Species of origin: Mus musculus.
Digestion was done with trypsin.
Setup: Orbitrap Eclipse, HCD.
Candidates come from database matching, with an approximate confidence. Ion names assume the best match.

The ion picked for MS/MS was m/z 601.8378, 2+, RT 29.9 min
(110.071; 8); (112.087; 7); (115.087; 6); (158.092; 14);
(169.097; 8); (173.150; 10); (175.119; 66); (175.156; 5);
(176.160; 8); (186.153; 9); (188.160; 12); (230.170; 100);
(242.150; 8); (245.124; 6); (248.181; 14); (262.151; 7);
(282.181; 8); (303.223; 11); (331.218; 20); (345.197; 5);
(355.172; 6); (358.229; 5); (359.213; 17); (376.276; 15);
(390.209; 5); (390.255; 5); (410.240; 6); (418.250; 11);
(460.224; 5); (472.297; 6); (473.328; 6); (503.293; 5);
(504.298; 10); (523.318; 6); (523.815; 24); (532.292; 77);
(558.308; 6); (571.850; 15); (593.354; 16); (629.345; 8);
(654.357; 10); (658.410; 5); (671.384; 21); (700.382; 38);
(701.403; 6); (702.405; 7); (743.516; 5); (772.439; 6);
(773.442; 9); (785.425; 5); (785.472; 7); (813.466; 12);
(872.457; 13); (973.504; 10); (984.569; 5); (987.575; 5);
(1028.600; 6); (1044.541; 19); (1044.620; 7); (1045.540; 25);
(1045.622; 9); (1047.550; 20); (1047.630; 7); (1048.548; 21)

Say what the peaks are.
y1	175.12
y2	262.15
y3	390.21
y4	503.29
y6	671.38
y7	785.43
y8	872.46
b1	331.22
b2	418.25
b3	532.29
b4	629.35
b5	700.38
b6	813.47
y1-NH3	158.09
y2-NH3	245.12
y6-NH3	654.36
a1	303.22
a2	390.26
a3	504.30
a6	785.47
int. PAL	282.18
int. PALQ	410.24
imm. R-NH3	112.09
cleaved tag	230.17

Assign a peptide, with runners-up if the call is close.
[TMT6plex]-TSNPALQSR (confident)

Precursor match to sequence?
Referenced to the computed m/z of 601.8382, the error is -0.6 ppm.

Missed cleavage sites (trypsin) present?
Missed sites: 0.

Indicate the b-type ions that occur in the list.
b1, b2, b3, b4, b5 and b6.